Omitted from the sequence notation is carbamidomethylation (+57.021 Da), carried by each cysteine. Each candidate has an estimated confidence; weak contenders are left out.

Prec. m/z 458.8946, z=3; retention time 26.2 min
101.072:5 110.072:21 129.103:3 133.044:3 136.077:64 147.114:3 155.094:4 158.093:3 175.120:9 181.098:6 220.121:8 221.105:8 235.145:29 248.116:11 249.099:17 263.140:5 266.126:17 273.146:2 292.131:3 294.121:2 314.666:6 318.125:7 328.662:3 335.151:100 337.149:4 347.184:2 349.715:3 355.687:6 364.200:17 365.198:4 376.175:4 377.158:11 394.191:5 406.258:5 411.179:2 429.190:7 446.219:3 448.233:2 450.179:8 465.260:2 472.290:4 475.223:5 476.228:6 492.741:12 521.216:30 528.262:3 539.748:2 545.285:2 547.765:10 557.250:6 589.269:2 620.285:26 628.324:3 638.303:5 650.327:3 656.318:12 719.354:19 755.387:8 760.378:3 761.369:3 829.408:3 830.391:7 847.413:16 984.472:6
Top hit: VYQHQVVAN[Deamidated]CR
Match probability: 99%
Other contenders: none
Modifications: deamidation on N9
Theoretical neutral mass: 1373.6510 Da
Mass error: +8.0 ppm
Bond coverage: 10 of 10
Protein: Serine hydroxymethyltransferase, cytosolic (SHMT1, P34896)
Residues: 326-336
Protein's organism: Homo sapiens
Measured neutral mass: 1373.662 Da
Residues the ladder does not order: none
Annotated peaks: {"y2": 335.151, "imm. Y": 136.077, "y4": 521.216, "a2": 235.145, "y5": 620.285, "imm. H": 110.072, "y6": 719.354, "QH internal": 266.126, "y7": 847.413, "b5": 656.318, "y8²⁺": 492.741, "y1": 175.120, "y3": 450.179, "b6": 755.387, "YQH internal": 429.190, "y2-NH3": 318.125, "y7-NH3": 830.391, "YQHQ internal": 557.250, "y8": 984.472, "y10²⁺": 638.303, "b2": 263.140, "imm. Q": 101.072, "HQV internal": 365.198, "imm. C(cam)": 133.044, "y1-NH3": 158.093, "b5²⁺": 328.662, "b4": 528.262, "YQ internal": 292.131, "a5": 628.324}

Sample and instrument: Sample origin: Homo sapiens. Sample details: method: Q Exactive, LC-MS/MS. Cleavage enzyme: trypsin. The method of fragmentation was HCD.